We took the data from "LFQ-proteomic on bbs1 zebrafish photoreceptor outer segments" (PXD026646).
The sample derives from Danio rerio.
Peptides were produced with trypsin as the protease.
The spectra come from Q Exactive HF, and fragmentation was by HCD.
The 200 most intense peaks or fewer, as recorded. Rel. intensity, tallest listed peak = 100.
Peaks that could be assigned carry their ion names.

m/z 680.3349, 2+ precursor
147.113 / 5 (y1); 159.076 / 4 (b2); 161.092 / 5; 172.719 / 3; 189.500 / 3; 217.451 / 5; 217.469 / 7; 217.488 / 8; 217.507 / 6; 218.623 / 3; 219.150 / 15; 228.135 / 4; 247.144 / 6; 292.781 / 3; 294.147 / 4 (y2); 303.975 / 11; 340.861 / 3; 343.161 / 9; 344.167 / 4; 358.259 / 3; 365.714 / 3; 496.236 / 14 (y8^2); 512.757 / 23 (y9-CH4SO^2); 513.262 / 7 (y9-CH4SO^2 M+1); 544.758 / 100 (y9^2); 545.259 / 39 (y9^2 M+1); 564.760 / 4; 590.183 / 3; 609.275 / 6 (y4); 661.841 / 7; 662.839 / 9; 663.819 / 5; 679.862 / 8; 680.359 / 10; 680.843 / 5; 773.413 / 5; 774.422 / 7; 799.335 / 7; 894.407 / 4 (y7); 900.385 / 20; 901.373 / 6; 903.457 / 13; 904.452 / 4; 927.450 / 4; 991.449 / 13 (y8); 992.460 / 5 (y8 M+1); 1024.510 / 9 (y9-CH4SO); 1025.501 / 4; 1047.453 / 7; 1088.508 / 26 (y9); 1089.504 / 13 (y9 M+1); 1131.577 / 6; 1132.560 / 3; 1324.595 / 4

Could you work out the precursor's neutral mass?
The calculation (m/z − 1.00728) × 2 returns 1358.655 Da.

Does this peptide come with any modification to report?
Yes, record oxidation on M11.

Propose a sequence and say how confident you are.
#1 SAIPPAVDEWM(ox)K, confident, 99%

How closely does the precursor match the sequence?
theoretical_mz=680.3343; error=+0.9 ppm.

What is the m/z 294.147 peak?
The ion y2 accounts for m/z 294.147: the last 2 residues (MK), charge 1+.